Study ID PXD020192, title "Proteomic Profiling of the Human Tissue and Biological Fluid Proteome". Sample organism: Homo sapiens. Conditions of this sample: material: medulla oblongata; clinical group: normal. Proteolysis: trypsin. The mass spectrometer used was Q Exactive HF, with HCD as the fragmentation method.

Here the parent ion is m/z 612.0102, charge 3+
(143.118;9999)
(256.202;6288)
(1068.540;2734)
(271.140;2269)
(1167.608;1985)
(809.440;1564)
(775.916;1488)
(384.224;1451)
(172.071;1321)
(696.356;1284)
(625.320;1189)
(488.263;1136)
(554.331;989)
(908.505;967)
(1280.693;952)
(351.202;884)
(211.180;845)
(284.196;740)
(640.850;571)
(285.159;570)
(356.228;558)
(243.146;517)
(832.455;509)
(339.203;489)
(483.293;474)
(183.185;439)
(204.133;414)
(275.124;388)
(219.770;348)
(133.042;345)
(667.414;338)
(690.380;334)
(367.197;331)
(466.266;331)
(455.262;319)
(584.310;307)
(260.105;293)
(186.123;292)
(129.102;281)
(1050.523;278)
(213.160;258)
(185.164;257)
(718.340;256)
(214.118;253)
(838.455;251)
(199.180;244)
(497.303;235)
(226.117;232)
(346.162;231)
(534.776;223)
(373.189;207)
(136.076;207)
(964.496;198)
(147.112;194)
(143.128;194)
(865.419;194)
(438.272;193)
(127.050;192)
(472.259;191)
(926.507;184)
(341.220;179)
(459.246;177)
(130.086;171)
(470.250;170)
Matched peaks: {"147.11": "y1 +K", "204.13": "y2 +G", "351.20": "y3 +F", "488.26": "y4 +H", "625.32": "y5 +H", "696.36": "y6 +A", "809.44": "y7 +L", "908.51": "y8 +V", "1068.54": "y9 +C[+57.0215]", "534.78": "y9++", "1167.61": "y10 +V", "584.31": "y10++", "1280.69": "y11 +L", "640.85": "y11++", "690.38": "y12++ +V", "775.92": "y14++ +GN", "832.46": "y15++ +L", "284.20": "b2 +[+57.0215]-LL", "341.22": "b3 +G", "455.26": "b4 +N", "554.33": "b5 +V", "667.41": "b6 +L", "926.51": "b8 +VC[+57.0215]", "129.10": "y1-H2O", "130.09": "y1-NH3", "186.12": "y2-H2O", "470.25": "y4-H2O", "143.12": "a1", "256.20": "a2", "172.07": "GN internal", "185.16": "VL-CO internal", "213.16": "VL internal", "214.12": "NV internal", "260.11": "VC[+57.0215] internal", "271.14": "GNV internal", "275.12": "HH internal", "346.16": "AHH internal", "373.19": "LVC[+57.0215] internal", "384.22": "LGNV internal", "459.25": "LAHH internal", "472.26": "VLVC[+57.0215] internal", "133.04": "imm. C(cam)"}
Potential peptides:
1. [+57.0215]-LLGNVLVC[+57.0215]VLAHHFGK: 85%
2. other: 15%
Molecular formula: C84H136N24O20S; Calculated monoisotopic mass: 1833.0083 Da; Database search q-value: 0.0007; Source protein: Hemoglobin subunit beta (HBB, P68871); Species: Homo sapiens; Precursor neutral mass: 1833.009 Da